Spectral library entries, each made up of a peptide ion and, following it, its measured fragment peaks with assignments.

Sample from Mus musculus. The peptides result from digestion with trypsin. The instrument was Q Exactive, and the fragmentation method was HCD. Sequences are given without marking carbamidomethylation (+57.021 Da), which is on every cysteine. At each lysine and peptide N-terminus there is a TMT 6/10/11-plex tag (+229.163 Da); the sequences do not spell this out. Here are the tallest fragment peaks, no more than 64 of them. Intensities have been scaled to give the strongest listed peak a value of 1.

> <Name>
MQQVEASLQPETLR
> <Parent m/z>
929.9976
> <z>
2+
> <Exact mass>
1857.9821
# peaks
1702.8601 ... 0.108
1701.8643 ... 0.076
1499.7830 ... 0.047
1481.7592 ... 0.038 [y13-NH3]
1370.7244 ... 0.038 [y12]
1354.7206 ... 0.043
1353.7175 ... 0.042
1244.6549 ... 0.115 [b9]
1243.6721 ... 0.091 [y11 isotope]
1242.6718 ... 0.067 [y11]
1143.5999 ... 0.122 [y10]
1116.5956 ... 0.041 [b8]
1098.5801 ... 0.053 [b8-H2O]
1014.5573 ... 0.146 [y9]
1003.5060 ... 0.106 [b7]
985.4961 ... 0.062 [b7-H2O]
943.5206 ... 0.074 [y8]
921.4860 ... 0.065 [precursor-NH3 2+]
916.4753 ... 0.121 [b6]
908.4894 ... 0.035
856.4884 ... 0.044 [y7]
845.4375 ... 0.199 [b5]
781.9493 ... 0.038
743.4053 ... 0.036 [y6]
716.3950 ... 0.202 [b4]
688.3993 ... 0.061 [a4]
617.3263 ... 0.426 [b3]
615.3453 ... 0.220 [y5]
598.3179 ... 0.117 [y5-NH3]
589.3327 ... 0.140 [a3]
555.3142 ... 0.036
506.2957 ... 0.117
489.2688 ... 0.344 [b2]
461.2739 ... 0.102 [a2]
423.2226 ... 0.073
389.2499 ... 0.177 [y3]
378.2366 ... 0.043
376.2758 ... 0.039
372.2234 ... 0.039 [y3-NH3]
361.2101 ... 0.441 [b1]
358.7021 ... 0.038
339.1660 ... 0.035
333.2154 ... 0.320 [a1]
328.1498 ... 0.117 [PET internal]
310.1394 ... 0.104 [PET-H2O internal]
288.2027 ... 0.062 [y2]
284.1239 ... 0.052
240.0975 ... 0.040
230.1699 ... 1.000 [cleaved tag]
227.1025 ... 0.134 [PE internal]
215.1392 ... 0.049 [TL internal]
213.0869 ... 0.034
199.1077 ... 0.053 [PE-CO internal]
188.1595 ... 0.110
187.1440 ... 0.088 [TL-CO internal]
186.1528 ... 0.043
176.1596 ... 0.083
175.1188 ... 0.317 [y1]
158.0922 ... 0.055 [y1-NH3]
120.0809 ... 0.047
116.0709 ... 0.043
115.0869 ... 0.035
112.0872 ... 0.047 [immonium R-NH3]
101.0713 ... 0.041 [immonium Q]
Confidence: very strong

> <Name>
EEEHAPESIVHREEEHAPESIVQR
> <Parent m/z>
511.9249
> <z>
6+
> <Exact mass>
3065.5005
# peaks
1207.5743 ... 0.038
1015.9888 ... 0.055 [b15 2+]
825.3932 ... 0.149 [b5]
754.3557 ... 0.170 [b4]
726.3611 ... 0.050 [a4]
708.3423 ... 0.054
688.8864 ... 0.076
688.3822 ... 0.058
681.2938 ... 0.039
679.8903 ... 0.071
677.6581 ... 0.077 [b15 3+]
672.3196 ... 0.103
658.8251 ... 0.053
658.3207 ... 0.051
617.2977 ... 0.541 [b3]
602.3612 ... 0.082 [y5]
589.3033 ... 0.109 [a3]
565.8341 ... 0.049
536.0123 ... 0.042
526.2480 ... 0.038 [b7 2+]
515.3311 ... 0.051 [y4]
488.2551 ... 0.197 [b2]
486.5893 ... 0.070
475.3437 ... 0.072
465.7149 ... 0.045
460.2607 ... 0.053 [a2]
445.2174 ... 0.038
413.2007 ... 0.125 [b5 2+]
402.2456 ... 0.650 [y3]
377.6817 ... 0.562 [b4 2+]
376.2751 ... 0.076
368.6761 ... 0.046 [b4-H2O 2+]
367.2088 ... 0.040
363.6842 ... 0.301
359.2125 ... 0.099 [b1]
354.6794 ... 0.039
331.2188 ... 0.040 [a1]
314.1344 ... 0.264 [PES internal]
303.1774 ... 0.441 [y2]
296.1240 ... 0.218 [PES-H2O internal]
286.1514 ... 0.164 [y2-NH3]
269.1244 ... 0.048
268.1407 ... 0.056
267.1083 ... 0.053 [EH internal]
249.0977 ... 0.041 [EH-H2O internal]
230.1702 ... 0.142 [cleaved tag]
228.1342 ... 0.058 [VQ internal]
227.1025 ... 0.255 [PE internal]
221.1034 ... 0.062
211.1075 ... 0.040
201.6267 ... 0.043 [y3 2+]
199.1077 ... 0.181 [PE-CO internal]
188.1279 ... 0.072
186.0761 ... 0.043
175.1189 ... 0.548 [y1]
173.1285 ... 0.087
169.0972 ... 0.042 [AP internal]
158.1174 ... 0.070
158.0925 ... 0.091 [y1-NH3]
141.1022 ... 0.040 [AP-CO internal]
116.0709 ... 0.093
112.0872 ... 0.049 [immonium R-NH3]
110.0716 ... 1.000 [immonium H]
102.0554 ... 0.044 [immonium E]
Confidence: very strong

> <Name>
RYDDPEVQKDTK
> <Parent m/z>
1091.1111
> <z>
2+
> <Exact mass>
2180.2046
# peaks
1579.9033 ... 0.025
1402.8300 ... 0.435 [y8]
1246.7151 ... 0.027
1176.7323 ... 0.029 [y6]
1082.5944 ... 0.027 [precursor-NH3 2+]
1066.1105 ... 0.033
954.2911 ... 0.028
949.6066 ... 0.024 [y4]
943.8316 ... 0.026
926.5118 ... 0.096 [PEVQKD internal]
888.0820 ... 0.034
887.9622 ... 0.076
886.7863 ... 0.032
886.7066 ... 0.080
886.6240 ... 0.064
864.9252 ... 0.024
852.9499 ... 0.041 [b10 2+]
795.4420 ... 0.028 [b9 2+]
779.4609 ... 0.035
779.3892 ... 1.000 [b4]
778.3865 ... 0.025
762.9481 ... 0.021
762.3627 ... 0.171 [b4-NH3]
761.3782 ... 0.037 [b4-H2O]
738.3654 ... 0.028
722.1163 ... 0.026
707.4052 ... 0.113
681.3890 ... 0.093
664.3621 ... 0.386 [b3]
654.5901 ... 0.023
647.3327 ... 0.092 [b3-NH3]
623.8524 ... 0.021
622.3401 ... 0.026
593.3815 ... 0.023
586.3398 ... 0.041
561.7317 ... 0.023
549.3351 ... 0.036 [b2]
516.5764 ... 0.027
505.3187 ... 0.088
497.5362 ... 0.021
477.3240 ... 0.315 [y2]
471.3142 ... 0.027
460.1976 ... 0.023
433.2947 ... 0.027
429.0891 ... 0.020
386.2716 ... 0.135 [b1]
381.6358 ... 0.020
380.3525 ... 0.020
376.2756 ... 0.082 [y1]
369.2461 ... 0.021
358.2310 ... 0.029
344.2503 ... 0.145
343.2656 ... 0.020
329.0963 ... 0.019
269.3029 ... 0.024
230.1705 ... 0.255 [cleaved tag]
183.4972 ... 0.018
179.8117 ... 0.018
176.1601 ... 0.033
114.7573 ... 0.020
111.1008 ... 0.017
109.6407 ... 0.016
106.6413 ... 0.016
104.3298 ... 0.021
Confidence: very strong

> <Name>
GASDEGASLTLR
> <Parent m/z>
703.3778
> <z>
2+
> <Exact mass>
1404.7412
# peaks
1249.6274 ... 0.346
1248.6252 ... 0.255
1247.6217 ... 0.074
1232.6080 ... 0.102
1231.6047 ... 0.093
1230.6082 ... 0.051
1177.5978 ... 0.068
1176.5863 ... 0.048
1120.5565 ... 0.058 [y11 isotope]
1119.5601 ... 0.053 [y11]
1101.5496 ... 0.062 [y11-H2O]
1049.5319 ... 0.060 [y10 isotope]
1048.5319 ... 0.056 [y10]
1018.5122 ... 0.061
904.4211 ... 0.247 [b8]
886.4117 ... 0.180 [b8-H2O]
876.4269 ... 0.052 [a8]
846.4688 ... 0.353 [y8]
817.3900 ... 0.219 [b7]
789.3940 ... 0.069 [a7]
746.3495 ... 0.202 [b6]
717.4260 ... 0.209 [y7]
705.4004 ... 0.060
694.8743 ... 0.121
689.3303 ... 0.146 [b5]
681.8660 ... 0.076
589.3038 ... 0.080
560.2885 ... 0.652 [b4]
472.2982 ... 0.056
460.2611 ... 0.051
447.3131 ... 0.059
445.2609 ... 0.108 [b3]
417.2664 ... 0.062 [a3]
377.2396 ... 0.055
376.2763 ... 0.150
373.6793 ... 0.050
359.2127 ... 0.056 [y7 2+]
358.2288 ... 0.155 [b2]
349.2435 ... 0.049
331.2180 ... 0.053
330.2344 ... 0.180 [a2]
288.2054 ... 0.073 [y2]
287.1920 ... 0.252 [b1]
284.1605 ... 0.076
271.1767 ... 0.113 [y2-NH3]
259.1971 ... 0.080 [a1]
230.1705 ... 1.000 [cleaved tag]
215.1395 ... 0.137 [LT internal]
198.0878 ... 0.049
188.1599 ... 0.168
187.1442 ... 0.165 [LT-CO internal]
186.1532 ... 0.085
176.1599 ... 0.078
175.1192 ... 0.674 [y1]
173.1498 ... 0.051
173.1288 ... 0.071
158.1178 ... 0.054
158.0927 ... 0.207 [y1-NH3]
156.1133 ... 0.103
116.0712 ... 0.086
115.0870 ... 0.070
112.0873 ... 0.091 [immonium R-NH3]
110.0718 ... 0.172
102.0555 ... 0.056 [immonium E]
Confidence: very strong

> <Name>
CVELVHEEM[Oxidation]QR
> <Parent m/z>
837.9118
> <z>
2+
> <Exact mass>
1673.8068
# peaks
1519.8577 ... 0.166
1518.8402 ... 0.044
1454.6940 ... 0.197
1453.6970 ... 0.180
1382.6749 ... 0.071
1221.6211 ... 0.114 [y10-CH4SO]
1122.5514 ... 0.080 [y9-CH4SO]
1097.5709 ... 0.094
993.5129 ... 0.157 [y8-CH4SO]
968.5294 ... 0.092 [b6 isotope]
967.5179 ... 0.080 [b6]
944.4532 ... 0.354
919.5915 ... 0.048
880.4257 ... 0.097 [y7-CH4SO]
830.4667 ... 0.421 [b5]
829.4244 ... 0.040
806.4137 ... 1.000 [precursor-CH4SO 2+ isotope]
805.9125 ... 0.524 [precursor-CH4SO 2+]
797.4031 ... 0.078
781.3601 ... 0.242 [y6-CH4SO]
765.3359 ... 0.041
763.8865 ... 0.166
763.3876 ... 0.099
762.8895 ... 0.044
761.4348 ... 0.045
758.3884 ... 0.039
733.5338 ... 0.433
731.3957 ... 0.422 [b4]
703.4032 ... 0.039 [a4]
654.8275 ... 0.098
644.3024 ... 0.047 [y5-CH4SO]
629.3461 ... 0.045
618.3124 ... 0.589 [b3]
613.8088 ... 0.155
613.3071 ... 0.094 [b8 2+]
590.3174 ... 0.091 [a3]
576.4083 ... 0.077
558.3087 ... 0.158
549.2882 ... 0.043 [b7 2+ isotope]
548.7866 ... 0.039 [b7 2+]
515.2570 ... 0.281 [y4-CH4SO]
489.2712 ... 0.158 [b2]
484.2668 ... 0.153 [b6 2+]
479.1875 ... 0.084
461.2739 ... 0.098 [a2]
450.2131 ... 0.046 [y3]
430.2497 ... 0.205
390.2011 ... 0.444 [b1]
386.2150 ... 0.235 [y3-CH4SO]
376.2759 ... 0.147
367.2701 ... 0.229
362.2059 ... 0.299 [a1]
303.1769 ... 0.082 [y2]
301.2077 ... 0.125
273.2130 ... 0.087
267.1092 ... 0.048
230.1705 ... 0.886 [cleaved tag]
188.1599 ... 0.137
175.1193 ... 0.258 [y1]
173.1499 ... 0.043
159.1330 ... 0.045
158.1365 ... 0.072
158.1178 ... 0.048
110.0717 ... 0.195 [immonium H]
Confidence: very strong

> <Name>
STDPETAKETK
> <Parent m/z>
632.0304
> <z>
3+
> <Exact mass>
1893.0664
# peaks
1206.6855 ... 0.090
1204.6823 ... 0.115
1203.6832 ... 0.052
869.9805 ... 0.167
868.9794 ... 0.147
868.4799 ... 0.054
867.4073 ... 0.048
860.9780 ... 0.041
859.9724 ... 0.033
833.4618 ... 0.032
784.3488 ... 0.033
688.2900 ... 0.202
681.4061 ... 0.640 [y8 2+]
680.9059 ... 0.045
672.4010 ... 0.048 [y8-H2O 2+]
671.2637 ... 0.038
659.3899 ... 0.036 [ETAK internal]
644.8615 ... 0.032 [b8 2+]
617.3547 ... 0.062
606.3664 ... 0.111 [y3]
577.8046 ... 0.151
568.3581 ... 0.104 [y6 2+]
565.3071 ... 0.101
547.8403 ... 0.220
533.8428 ... 0.092
533.2777 ... 1.000 [b3]
520.3251 ... 0.037
517.8354 ... 0.052 [y5 2+]
515.2665 ... 0.056 [b3-H2O]
489.2513 ... 0.032
483.3194 ... 0.156
482.8175 ... 0.042 [y4 2+ isotope]
482.3166 ... 0.035 [y4 2+]
477.3241 ... 0.160 [y2]
469.3212 ... 0.132
461.2927 ... 0.066
460.3051 ... 0.043
418.2506 ... 0.062 [b2]
414.7897 ... 0.100
376.2756 ... 0.114 [y1]
375.2495 ... 0.095
347.2183 ... 0.040
336.7623 ... 0.035
329.2388 ... 0.053
317.2027 ... 0.100 [b1]
304.1616 ... 0.111
301.2440 ... 0.042
288.2033 ... 0.181
232.1409 ... 0.033
230.1705 ... 0.736 [cleaved tag]
228.1597 ... 0.056
188.1597 ... 0.063
188.1284 ... 0.113
186.1534 ... 0.047
184.1337 ... 0.038
175.1565 ... 0.059
175.1192 ... 0.172
173.1499 ... 0.070
158.1178 ... 0.261
158.0927 ... 0.049
142.0865 ... 0.040
114.0918 ... 0.046
110.0718 ... 0.046
102.0556 ... 0.035 [immonium E]
Confidence: very strong